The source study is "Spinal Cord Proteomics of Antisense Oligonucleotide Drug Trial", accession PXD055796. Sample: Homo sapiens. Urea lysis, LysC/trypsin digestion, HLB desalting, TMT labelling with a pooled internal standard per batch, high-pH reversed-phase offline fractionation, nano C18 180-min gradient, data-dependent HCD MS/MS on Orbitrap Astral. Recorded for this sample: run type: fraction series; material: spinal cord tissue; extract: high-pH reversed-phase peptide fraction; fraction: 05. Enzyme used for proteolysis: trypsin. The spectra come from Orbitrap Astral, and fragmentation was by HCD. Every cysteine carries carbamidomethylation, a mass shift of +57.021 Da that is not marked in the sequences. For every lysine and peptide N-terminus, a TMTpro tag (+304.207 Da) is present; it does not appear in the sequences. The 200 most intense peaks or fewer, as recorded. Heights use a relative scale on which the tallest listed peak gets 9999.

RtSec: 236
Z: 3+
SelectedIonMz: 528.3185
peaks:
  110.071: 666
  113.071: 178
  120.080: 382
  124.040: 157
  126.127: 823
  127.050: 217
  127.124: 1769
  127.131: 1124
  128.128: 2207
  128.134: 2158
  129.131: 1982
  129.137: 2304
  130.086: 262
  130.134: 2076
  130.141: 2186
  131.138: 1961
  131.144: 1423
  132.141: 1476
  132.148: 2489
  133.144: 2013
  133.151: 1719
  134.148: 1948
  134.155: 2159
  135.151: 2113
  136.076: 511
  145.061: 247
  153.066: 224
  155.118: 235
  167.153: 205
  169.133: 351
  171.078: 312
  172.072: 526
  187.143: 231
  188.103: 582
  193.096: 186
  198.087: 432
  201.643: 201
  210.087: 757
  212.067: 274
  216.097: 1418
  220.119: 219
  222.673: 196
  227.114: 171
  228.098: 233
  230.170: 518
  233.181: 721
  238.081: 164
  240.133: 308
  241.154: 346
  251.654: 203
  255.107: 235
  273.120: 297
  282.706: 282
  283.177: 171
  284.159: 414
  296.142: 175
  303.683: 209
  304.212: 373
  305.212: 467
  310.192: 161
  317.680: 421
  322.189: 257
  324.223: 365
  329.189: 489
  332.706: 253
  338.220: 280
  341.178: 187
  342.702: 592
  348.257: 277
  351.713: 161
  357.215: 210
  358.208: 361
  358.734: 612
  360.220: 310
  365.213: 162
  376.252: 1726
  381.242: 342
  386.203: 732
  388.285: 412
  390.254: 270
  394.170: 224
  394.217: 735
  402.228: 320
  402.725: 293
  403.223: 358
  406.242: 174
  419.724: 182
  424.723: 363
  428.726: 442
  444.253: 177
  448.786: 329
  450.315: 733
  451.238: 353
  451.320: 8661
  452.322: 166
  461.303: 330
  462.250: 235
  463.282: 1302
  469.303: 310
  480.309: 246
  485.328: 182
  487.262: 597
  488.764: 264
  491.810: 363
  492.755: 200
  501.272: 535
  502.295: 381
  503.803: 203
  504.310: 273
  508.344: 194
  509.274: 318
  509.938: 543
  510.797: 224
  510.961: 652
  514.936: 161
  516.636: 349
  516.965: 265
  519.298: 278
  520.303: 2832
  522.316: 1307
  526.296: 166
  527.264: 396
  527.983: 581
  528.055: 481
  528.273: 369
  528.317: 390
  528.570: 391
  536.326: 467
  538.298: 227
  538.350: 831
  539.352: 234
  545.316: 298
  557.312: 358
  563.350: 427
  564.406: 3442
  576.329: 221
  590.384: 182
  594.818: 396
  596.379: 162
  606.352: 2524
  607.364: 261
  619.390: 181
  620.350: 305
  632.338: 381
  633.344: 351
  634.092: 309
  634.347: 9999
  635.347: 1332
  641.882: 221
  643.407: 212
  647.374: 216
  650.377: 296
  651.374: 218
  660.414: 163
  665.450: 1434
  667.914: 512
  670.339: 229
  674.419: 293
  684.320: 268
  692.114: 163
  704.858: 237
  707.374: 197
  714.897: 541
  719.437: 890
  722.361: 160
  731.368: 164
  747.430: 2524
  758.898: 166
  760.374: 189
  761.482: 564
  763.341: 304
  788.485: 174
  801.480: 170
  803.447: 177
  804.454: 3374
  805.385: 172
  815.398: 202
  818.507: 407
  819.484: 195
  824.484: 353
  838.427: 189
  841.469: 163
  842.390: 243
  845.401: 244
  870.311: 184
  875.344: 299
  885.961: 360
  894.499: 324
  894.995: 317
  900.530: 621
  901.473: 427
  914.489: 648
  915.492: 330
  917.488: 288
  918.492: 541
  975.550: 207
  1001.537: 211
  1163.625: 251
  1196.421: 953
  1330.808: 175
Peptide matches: {"ASGNLGNTLK": "firm"}
Modified residues: only the fixed ones; Chemical formula: C56[13C]14H121N15[15N]4O21; Theoretical neutral mass: 1581.9336 Da; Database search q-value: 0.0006
Fragment assignments: 451.32 [y1], 564.41 [y2], 282.71 [y2²⁺], 665.45 [y3], 390.25 [y4²⁺], 376.25 [b1], 463.28 [b2], 520.30 [b3], 634.35 [b4], 747.43 [b5], 804.45 [b6], 918.49 [b7], 324.22 [y3-H2O²⁺], 761.48 [y4-H2O], 381.24 [y4-H2O²⁺], 818.51 [y5-H2O], 819.48 [y5-NH3], 502.30 [b3-H2O], 901.47 [b7-NH3], 1001.54 [b8-H2O], 348.26 [a1], 606.35 [a4], 719.44 [a5], 522.32 [parent-H2O³⁺], 528.32 [parent³⁺], 127.05 [internal-SG-H2O], 145.06 [internal-SG], 172.07 [internal-GN], 188.10 [internal-NT-CO], 198.09 [internal-NT-H2O], 216.10 [internal-NT], 255.11 [internal-GNT-H2O], 273.12 [internal-GNT], 386.20 [internal-LGNT], 305.21 [whole tag], 126.13 [reporter ion], 127.12 [reporter ion], 127.13 [reporter ion], 128.13 [reporter ion], 128.13 [reporter ion], 129.13 [reporter ion], 129.14 [reporter ion], 130.13 [reporter ion], 130.14 [reporter ion], 131.14 [reporter ion], 131.14 [reporter ion], 132.14 [reporter ion], 132.15 [reporter ion], 133.14 [reporter ion], 133.15 [reporter ion], 134.15 [reporter ion], 134.16 [reporter ion], 135.15 [reporter ion], 452.32 [y1 isotope], 635.35 [b4 isotope]